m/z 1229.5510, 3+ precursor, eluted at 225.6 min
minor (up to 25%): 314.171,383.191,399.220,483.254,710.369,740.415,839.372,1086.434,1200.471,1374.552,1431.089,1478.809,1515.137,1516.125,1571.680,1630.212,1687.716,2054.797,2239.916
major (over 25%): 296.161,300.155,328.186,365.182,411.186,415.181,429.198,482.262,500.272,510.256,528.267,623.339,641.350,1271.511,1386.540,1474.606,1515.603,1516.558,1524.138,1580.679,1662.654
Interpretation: EALDVIVSLLEEHGQGGNYFEDANSC(cam)HSFQSAY (probable)
Mods: carbamidomethylation on C26; Calculated mass: 3685.6267 Da; Intensity explained: 56%; Bonds covered: 11 of 32; Source protein: Secernin-1 (SCRN1, Q12765); Organism: Homo sapiens; Neutral mass: 3685.631 Da; Stretches of unproven order: E1-L3, S8-Y19, F20-E21, S25-C26, H27-Y33
Peak annotations: 528.27 [b5], 411.19 [b4-18], 429.20 [b4], 510.26 [b5-18], 641.35 [b6], 1271.51 [y11], 500.27 [a5], 300.16 [int(ALD)], 296.16 [b3-18], 328.19 [int(LDV)], 623.34 [b6-18], 1662.65 [y14], 1386.54 [y12], 740.42 [b7], 839.37 [y7], 1086.43 [y9], 1200.47 [y10], 314.17 [b3], 1515.14 [y27-17^2], 1571.68 [y28-17^2]

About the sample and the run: Material from Homo sapiens was analysed. Sample details: strain: OVISE; material: cultured cells; genotype: ARID1A mutant with tet-inducible wild-type ARID1A; treatment: doxycycline (ARID1A induction); dose: 1 µg/ml; time: 96 h; medium: RPMI 1640 with 10% fetal calf serum. How were the ions fragmented? By HCD.